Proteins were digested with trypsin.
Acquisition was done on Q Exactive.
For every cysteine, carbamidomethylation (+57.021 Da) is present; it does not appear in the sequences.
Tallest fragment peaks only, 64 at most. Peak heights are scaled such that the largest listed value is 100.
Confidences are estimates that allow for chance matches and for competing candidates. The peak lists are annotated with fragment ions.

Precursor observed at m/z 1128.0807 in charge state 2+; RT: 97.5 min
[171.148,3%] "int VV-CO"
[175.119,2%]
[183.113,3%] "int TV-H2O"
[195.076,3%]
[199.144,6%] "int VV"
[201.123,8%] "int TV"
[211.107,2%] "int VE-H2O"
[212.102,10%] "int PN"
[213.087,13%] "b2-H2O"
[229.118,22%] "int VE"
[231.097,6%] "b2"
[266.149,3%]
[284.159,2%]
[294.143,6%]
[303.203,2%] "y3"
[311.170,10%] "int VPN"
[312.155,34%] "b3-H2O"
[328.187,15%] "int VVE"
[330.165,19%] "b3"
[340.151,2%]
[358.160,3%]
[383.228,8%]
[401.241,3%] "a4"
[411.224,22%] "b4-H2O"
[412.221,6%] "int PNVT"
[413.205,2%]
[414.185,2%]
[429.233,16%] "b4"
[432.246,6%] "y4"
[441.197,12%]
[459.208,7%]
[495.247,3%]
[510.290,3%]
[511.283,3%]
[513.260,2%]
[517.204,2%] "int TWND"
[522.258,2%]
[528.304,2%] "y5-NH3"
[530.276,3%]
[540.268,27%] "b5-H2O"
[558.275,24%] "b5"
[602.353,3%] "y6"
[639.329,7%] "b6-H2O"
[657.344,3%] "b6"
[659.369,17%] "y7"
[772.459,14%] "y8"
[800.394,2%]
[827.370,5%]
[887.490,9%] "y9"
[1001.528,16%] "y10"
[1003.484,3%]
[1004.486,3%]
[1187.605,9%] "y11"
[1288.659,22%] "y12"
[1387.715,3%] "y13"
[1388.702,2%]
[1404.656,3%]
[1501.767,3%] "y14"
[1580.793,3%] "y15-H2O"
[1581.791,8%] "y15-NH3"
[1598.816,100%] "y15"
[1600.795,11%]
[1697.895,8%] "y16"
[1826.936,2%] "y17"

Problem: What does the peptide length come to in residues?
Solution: Number of residues: 21.

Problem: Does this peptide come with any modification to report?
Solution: No reportable modification.

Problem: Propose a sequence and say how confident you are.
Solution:
1. ETVVEVPNVTWNDIGGLEGVK	99%

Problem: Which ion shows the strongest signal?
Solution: mz=1598.816; ion=y15; description=the last 15 residues (PNVTWNDIGGLEGVK), charge 1+

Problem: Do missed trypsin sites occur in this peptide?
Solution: There are none.

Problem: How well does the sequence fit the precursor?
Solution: Against the calculated m/z of 1128.0813, the error is -0.6 ppm.